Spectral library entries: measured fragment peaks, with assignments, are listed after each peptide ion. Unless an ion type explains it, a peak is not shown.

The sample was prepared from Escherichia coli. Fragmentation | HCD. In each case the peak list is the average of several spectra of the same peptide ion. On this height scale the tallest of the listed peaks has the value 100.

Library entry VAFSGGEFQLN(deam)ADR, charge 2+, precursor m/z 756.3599
101.071 | 10 = immonium Q
102.055 | 7 = immonium E
112.087 | 5 = immonium R-NH3
120.081 | 100 = immonium F
143.118 | 27 = a2
158.092 | 8 = y1-NH3
171.113 | 35 = b2
175.119 | 58 = y1
191.118 | 9 = AF-CO internal
202.083 | 5 = SGG internal
207.113 | 11 = FS-CO internal
217.098 | 3 = FS-H2O internal
219.113 | 6 = AF internal
235.108 | 9 = FS internal
242.150 | 6 = QL internal
244.093 | 7 = GGE internal
273.121 | 6 = y2-NH3
274.121 | 11 = FSG-H2O internal
276.134 | 6 = FQ internal
290.146 | 6 = y2
292.129 | 5 = FSG internal
318.181 | 5 = b3
331.125 | 5 = SGGE internal
361.184 | 55 = y3
459.183 | 7 = y4-NH3
476.210 | 34 = y4
589.296 | 17 = y5
700.333 | 5 = y6-NH3
717.354 | 12 = y6
864.423 | 17 = y7
993.471 | 6 = y8
1050.489 | 12 = y9
1107.508 | 24 = y10
1194.541 | 32 = y11
1341.607 | 8 = y12
Match probability: 99%